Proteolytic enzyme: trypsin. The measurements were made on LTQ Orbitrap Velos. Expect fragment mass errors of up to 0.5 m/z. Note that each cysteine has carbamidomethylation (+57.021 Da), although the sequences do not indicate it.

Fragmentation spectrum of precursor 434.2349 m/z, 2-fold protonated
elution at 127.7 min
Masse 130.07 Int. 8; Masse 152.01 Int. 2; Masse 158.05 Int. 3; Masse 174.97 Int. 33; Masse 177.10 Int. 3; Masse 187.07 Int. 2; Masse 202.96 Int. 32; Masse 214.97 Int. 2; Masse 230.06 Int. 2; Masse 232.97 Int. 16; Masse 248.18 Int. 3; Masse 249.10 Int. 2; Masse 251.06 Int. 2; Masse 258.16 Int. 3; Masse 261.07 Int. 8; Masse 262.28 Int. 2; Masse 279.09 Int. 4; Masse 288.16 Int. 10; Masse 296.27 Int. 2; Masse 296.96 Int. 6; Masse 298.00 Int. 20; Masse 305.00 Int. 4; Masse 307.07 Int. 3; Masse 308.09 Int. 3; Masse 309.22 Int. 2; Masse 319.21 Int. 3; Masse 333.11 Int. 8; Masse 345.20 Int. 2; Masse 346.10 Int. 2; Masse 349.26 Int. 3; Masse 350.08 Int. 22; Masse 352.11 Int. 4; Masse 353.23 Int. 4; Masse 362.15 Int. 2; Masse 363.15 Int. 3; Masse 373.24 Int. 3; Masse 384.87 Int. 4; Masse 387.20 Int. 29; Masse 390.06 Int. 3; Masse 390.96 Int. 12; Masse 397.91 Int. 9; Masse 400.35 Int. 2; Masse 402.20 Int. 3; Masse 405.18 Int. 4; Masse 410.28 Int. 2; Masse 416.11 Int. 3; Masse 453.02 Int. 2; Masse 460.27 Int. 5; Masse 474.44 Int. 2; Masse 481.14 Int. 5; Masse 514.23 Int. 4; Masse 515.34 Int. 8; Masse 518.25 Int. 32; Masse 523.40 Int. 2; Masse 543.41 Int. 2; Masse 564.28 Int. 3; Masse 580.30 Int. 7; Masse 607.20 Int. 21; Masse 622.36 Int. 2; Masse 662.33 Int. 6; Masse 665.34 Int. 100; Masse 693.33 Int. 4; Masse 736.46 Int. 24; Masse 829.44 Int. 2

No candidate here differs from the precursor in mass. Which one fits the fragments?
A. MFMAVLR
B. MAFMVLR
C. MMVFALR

Answer: B (MAFMVLR). b and y ions matched to peaks: 10 for A, 12 for B and 6 for C.

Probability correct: 99%
Marked peaks: y1-NH3 (158.05), y1 or a2 (174.97), b2 (202.96), y2 (288.16), b3 (350.08), y3 (387.20), b4 (481.14), y4 (518.25), b5 (580.30), y5 (665.34), b6 (693.33), y6 (736.46)